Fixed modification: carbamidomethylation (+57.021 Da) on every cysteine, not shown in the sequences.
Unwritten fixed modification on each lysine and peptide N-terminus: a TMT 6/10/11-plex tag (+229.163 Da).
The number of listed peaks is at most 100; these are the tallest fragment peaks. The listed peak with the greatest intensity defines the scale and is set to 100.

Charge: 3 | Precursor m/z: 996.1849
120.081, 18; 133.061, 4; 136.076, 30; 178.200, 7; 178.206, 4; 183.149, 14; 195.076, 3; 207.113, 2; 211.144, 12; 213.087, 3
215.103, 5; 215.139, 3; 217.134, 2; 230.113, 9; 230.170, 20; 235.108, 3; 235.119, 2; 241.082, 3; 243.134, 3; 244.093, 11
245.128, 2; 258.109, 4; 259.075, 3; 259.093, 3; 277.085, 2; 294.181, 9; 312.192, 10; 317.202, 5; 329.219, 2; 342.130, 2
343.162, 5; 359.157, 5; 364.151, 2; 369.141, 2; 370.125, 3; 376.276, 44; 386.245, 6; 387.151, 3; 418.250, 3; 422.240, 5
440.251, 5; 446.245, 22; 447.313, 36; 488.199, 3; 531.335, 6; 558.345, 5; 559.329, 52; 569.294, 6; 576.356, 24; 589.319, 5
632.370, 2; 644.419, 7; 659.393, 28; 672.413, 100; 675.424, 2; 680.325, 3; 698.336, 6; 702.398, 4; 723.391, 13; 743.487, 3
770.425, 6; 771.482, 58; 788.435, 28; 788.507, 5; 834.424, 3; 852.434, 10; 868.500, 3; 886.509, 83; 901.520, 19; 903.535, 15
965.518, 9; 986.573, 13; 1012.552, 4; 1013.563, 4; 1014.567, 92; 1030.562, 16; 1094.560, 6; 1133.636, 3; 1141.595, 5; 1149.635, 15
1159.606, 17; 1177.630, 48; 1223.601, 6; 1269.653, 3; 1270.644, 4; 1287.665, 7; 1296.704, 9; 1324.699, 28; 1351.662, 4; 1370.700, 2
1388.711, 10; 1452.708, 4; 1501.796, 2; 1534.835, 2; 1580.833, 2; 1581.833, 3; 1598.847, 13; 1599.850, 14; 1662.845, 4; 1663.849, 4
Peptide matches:
- SELLVDQYFPLTQEELEM[Oxidation]EAK (99%)
Error: +1.0 ppm
Bonds covered: 19 of 20
From protein: Perilipin-2 (Plin2, P43883)
Protein positions: 181-201
Neutral mass: 2985.533 Da
Matched peaks:
120.081: imm(F)
136.076: imm(Y)
183.149: int. PL-CO
211.144: int. PL
215.103: int. VD
215.139: int. LT
217.134: int. FP-CO
230.113: int. TQ
230.170: whole tag
241.082: int. EE-H2O
243.134: int. EL
244.093: int. DQ
245.128: int. FP
258.109: int. QE
259.075: int. EM[Oxidation]-H2O
259.093: int. EE
277.085: int. EM[Oxidation]
294.181: int. PLT-H2O
312.192: int. PLT
317.202: b1
343.162: int. VDQ
359.157: int. TQE
369.141: int. QEE-H2O
376.276: y1
387.151: int. QEE
418.250: a2
440.251: int. PLTQ
446.245: b2
447.313: y2
488.199: int. TQEE
531.335: a3
558.345: y3-H2O
559.329: b3
569.294: int. PLTQE
576.356: y3
644.419: a4
659.393: y4-CH4SO
672.413: b4
698.336: int. PLTQEE
723.391: y4
743.487: a5
771.482: b5
788.435: y5-CH4SO
834.424: y5-H2O
852.434: y5
868.500: b6-H2O
886.509: b6
901.520: y6-CH4SO
965.518: y6
986.573: a7
1014.567: b7
1030.562: y7-CH4SO
1094.560: y7
1149.635: a8
1159.606: y8-CH4SO
1177.630: b8
1223.601: y8
1287.665: y9-CH4SO
1296.704: a9
1324.699: b9
1351.662: y9
1388.711: y10-CH4SO
1452.708: y10
1501.796: y11-CH4SO
1534.835: b11
1598.847: y12-CH4SO
1599.850: y12-CH4SO isotope
1662.845: y12
1663.849: y12 isotope

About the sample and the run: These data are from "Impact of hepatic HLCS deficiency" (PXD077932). Sample origin: Mus musculus. Conditions of this sample: run type: fraction series; material: liver; genotype: Hlcs floxed; time: 24 h fasted; tmt mix: eGFP-injected control and iCre-injected Hlcs liver knockout; fraction: 13. Protease: trypsin. The measurements used Orbitrap Fusion Lumos as the mass spectrometer and HCD for fragmentation.